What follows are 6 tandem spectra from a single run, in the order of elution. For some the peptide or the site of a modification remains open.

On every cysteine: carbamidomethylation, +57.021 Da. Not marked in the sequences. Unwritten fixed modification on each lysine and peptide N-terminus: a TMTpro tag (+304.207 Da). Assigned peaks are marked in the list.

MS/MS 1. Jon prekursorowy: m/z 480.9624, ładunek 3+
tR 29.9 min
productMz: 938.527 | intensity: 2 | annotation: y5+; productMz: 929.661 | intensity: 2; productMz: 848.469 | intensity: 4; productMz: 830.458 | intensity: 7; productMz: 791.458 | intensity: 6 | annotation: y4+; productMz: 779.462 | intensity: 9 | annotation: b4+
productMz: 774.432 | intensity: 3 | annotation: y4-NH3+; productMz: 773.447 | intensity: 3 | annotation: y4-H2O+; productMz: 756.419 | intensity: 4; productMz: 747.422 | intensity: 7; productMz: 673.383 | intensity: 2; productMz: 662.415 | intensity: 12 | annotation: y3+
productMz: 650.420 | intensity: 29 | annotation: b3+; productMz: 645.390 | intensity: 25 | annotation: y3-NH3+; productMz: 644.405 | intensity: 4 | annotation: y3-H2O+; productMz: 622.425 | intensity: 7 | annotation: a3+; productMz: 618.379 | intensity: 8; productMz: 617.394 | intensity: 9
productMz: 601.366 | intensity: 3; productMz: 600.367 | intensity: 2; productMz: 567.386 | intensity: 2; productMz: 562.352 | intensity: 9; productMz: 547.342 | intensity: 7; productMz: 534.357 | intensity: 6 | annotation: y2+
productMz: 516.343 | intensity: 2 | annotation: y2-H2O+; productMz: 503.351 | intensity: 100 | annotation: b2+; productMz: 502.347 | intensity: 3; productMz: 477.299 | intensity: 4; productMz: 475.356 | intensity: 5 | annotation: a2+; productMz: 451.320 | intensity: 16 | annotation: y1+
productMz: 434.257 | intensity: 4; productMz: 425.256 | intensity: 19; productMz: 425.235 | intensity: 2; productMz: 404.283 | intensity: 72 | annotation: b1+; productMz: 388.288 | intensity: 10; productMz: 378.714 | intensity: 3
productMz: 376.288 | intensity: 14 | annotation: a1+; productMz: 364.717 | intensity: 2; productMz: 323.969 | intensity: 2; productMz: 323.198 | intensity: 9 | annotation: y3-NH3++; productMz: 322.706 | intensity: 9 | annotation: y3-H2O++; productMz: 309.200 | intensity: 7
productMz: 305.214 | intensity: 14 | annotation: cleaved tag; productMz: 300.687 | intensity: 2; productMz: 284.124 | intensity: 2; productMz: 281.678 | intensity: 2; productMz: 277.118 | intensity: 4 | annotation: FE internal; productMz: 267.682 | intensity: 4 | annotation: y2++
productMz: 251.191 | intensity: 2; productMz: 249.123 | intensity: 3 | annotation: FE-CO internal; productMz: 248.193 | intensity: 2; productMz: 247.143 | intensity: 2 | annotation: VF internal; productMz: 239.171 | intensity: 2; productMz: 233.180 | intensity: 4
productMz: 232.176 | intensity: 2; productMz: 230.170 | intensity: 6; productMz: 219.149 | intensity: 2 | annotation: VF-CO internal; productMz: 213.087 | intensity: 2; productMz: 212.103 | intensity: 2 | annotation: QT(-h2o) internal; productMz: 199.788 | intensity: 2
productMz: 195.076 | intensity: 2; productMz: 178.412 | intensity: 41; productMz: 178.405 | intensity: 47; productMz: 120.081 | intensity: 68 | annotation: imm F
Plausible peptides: {"VVFEQT(-h2o)K": "fairly confident"}

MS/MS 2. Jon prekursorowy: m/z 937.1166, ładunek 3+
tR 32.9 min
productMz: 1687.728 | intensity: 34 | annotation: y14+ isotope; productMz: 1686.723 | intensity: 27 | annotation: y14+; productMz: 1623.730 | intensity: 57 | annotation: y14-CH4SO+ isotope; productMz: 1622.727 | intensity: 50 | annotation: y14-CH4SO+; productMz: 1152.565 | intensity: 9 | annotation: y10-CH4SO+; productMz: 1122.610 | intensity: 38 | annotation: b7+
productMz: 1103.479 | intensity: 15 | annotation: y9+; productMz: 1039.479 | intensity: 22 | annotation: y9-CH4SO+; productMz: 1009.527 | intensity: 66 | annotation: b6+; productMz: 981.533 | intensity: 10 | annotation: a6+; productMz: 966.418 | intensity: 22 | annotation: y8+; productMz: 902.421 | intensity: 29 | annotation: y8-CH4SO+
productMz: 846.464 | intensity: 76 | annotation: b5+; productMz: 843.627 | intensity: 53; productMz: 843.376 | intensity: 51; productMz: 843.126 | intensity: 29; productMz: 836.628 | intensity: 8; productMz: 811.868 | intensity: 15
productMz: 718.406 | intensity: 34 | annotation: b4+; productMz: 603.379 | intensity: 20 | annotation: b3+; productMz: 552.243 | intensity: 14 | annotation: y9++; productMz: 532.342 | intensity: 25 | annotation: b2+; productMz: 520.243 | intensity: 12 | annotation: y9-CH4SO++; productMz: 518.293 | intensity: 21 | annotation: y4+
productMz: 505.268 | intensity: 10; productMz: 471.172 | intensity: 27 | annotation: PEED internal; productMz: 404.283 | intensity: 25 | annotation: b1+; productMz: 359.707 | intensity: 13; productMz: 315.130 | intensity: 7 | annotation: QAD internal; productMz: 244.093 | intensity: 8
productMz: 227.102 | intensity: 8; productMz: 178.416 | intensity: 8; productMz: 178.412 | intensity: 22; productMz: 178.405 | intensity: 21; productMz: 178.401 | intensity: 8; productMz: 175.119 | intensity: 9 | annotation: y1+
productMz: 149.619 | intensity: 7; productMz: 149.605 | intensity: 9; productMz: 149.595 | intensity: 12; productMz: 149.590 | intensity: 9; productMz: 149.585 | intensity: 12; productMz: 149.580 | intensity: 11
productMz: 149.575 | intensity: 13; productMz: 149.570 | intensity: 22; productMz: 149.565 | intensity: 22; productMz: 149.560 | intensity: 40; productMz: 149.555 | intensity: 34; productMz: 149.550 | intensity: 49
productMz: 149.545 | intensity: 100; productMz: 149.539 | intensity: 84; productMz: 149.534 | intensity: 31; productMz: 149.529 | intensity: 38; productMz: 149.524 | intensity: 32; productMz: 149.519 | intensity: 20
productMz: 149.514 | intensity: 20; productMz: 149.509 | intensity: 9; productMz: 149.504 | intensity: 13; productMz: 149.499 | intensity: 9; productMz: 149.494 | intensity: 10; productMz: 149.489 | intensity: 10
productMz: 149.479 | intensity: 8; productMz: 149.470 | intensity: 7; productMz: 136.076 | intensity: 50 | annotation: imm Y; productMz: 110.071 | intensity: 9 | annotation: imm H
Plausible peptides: {"VQADQYIPEEDIHGEM(ox)DTIER with an M+1 precursor": "confident"}

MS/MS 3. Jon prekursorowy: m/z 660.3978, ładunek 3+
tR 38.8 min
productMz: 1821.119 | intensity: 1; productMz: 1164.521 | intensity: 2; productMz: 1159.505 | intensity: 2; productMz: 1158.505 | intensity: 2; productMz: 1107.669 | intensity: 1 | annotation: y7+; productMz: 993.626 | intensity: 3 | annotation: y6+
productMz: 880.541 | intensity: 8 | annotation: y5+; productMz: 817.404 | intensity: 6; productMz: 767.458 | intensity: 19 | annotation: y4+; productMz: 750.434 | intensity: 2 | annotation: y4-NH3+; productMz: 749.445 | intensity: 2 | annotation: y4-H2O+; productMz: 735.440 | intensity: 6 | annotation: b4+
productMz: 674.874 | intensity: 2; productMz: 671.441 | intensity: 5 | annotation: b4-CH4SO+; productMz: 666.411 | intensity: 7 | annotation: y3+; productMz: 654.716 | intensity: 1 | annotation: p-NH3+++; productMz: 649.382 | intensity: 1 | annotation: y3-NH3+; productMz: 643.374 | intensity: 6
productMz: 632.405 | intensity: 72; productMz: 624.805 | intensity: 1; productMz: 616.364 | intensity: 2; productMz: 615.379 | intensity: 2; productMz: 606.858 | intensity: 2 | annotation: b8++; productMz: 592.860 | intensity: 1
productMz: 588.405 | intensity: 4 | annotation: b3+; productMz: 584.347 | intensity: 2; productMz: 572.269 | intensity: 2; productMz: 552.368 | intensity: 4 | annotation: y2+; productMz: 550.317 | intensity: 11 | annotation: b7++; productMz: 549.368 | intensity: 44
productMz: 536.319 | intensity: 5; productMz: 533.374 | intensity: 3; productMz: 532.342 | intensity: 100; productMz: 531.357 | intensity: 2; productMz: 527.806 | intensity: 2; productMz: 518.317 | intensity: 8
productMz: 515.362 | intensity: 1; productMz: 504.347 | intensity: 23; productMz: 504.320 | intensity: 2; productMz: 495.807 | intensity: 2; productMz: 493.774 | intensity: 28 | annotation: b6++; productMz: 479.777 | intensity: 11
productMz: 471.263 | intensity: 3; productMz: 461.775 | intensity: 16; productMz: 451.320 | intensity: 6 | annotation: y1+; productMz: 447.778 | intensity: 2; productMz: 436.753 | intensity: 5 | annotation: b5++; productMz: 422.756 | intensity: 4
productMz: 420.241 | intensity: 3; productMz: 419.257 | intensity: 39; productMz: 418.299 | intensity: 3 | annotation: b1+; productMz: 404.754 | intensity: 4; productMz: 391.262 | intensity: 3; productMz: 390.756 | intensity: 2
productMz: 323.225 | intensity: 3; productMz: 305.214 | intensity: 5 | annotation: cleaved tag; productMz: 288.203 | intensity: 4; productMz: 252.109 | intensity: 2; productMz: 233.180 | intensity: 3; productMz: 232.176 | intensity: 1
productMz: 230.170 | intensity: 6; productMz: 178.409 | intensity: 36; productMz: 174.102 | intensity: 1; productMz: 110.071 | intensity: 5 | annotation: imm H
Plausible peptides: {"ILGM(ox)HNLITNTK": "fairly confident"}

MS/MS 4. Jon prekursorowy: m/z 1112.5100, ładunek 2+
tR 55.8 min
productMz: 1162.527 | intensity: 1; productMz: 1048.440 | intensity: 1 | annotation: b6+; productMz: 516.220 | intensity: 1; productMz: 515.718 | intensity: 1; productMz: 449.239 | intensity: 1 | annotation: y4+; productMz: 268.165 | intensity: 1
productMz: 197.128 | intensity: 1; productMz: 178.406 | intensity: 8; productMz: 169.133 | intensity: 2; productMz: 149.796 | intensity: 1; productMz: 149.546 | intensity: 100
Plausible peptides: {"DYCGTM(ox)IIDGEEAPVAY": "tentative"}

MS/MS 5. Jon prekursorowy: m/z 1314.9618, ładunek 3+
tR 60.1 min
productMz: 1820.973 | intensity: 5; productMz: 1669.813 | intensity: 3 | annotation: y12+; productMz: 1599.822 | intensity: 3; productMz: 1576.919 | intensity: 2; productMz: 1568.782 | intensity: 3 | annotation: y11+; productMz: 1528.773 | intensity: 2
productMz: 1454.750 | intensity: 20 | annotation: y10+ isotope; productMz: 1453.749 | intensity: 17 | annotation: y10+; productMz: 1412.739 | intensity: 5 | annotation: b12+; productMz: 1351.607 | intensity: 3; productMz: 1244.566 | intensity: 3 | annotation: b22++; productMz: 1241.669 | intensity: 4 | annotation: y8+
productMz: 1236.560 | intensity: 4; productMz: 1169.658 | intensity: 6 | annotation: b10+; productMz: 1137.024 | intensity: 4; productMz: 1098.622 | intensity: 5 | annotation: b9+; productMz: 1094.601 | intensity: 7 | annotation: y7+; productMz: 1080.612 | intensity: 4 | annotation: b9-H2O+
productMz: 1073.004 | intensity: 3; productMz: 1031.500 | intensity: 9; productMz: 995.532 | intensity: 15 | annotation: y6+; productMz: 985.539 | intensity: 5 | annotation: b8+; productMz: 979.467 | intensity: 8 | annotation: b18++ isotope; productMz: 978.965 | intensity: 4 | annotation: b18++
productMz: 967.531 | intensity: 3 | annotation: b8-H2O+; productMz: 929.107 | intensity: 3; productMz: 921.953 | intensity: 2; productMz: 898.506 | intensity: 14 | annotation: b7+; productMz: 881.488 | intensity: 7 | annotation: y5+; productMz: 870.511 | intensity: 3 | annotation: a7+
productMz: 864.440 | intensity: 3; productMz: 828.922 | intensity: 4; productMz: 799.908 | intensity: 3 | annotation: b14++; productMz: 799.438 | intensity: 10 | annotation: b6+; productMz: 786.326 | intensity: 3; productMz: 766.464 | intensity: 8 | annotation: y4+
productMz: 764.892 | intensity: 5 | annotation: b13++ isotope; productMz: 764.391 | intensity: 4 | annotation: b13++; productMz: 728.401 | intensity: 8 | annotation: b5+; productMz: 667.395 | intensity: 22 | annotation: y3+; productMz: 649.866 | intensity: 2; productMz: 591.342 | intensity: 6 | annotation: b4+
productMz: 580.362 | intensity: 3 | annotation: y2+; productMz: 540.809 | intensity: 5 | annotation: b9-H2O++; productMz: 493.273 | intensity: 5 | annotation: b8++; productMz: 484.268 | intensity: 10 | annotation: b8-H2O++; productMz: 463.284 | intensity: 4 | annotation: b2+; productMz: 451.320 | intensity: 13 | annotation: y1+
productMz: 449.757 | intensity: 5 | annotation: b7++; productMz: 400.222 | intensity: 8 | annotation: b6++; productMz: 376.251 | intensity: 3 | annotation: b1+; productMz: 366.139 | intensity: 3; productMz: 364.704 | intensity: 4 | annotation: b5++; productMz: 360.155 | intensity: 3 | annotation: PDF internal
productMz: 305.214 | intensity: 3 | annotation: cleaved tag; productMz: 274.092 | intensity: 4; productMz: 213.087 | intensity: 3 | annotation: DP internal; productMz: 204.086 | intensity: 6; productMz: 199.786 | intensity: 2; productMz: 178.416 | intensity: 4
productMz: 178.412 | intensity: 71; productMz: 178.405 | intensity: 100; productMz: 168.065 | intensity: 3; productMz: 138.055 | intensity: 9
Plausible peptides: {"ASAGHAVSIAQDDAGADDWETDPDFVNDVSEK with an M+2 precursor": "confident"}

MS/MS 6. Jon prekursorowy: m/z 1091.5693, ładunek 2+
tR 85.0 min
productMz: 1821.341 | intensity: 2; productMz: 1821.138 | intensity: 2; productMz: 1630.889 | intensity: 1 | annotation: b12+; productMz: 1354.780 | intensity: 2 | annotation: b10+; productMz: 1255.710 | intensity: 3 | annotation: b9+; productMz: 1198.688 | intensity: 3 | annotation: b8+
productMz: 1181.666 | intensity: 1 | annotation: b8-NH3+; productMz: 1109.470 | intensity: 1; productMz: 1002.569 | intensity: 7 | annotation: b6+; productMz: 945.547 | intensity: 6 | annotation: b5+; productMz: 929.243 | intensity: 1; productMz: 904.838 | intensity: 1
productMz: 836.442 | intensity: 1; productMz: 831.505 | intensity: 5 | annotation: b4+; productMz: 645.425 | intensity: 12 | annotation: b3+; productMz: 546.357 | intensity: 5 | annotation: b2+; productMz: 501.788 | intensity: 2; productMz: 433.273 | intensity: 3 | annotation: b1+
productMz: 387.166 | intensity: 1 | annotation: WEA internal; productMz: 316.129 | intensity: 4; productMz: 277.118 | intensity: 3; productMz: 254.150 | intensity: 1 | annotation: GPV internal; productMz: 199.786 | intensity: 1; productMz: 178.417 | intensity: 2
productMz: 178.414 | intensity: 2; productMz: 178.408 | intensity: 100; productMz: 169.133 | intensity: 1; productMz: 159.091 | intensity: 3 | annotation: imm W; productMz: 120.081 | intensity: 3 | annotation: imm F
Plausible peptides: {"QIVWNGPVGVFEWEAF": "confident"}

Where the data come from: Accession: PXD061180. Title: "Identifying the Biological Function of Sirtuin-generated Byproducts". The sample originates from Homo sapiens. Protein digestion was performed with trypsin. Fragment spectra were generated by HCD and measured on Orbitrap Fusion Lumos.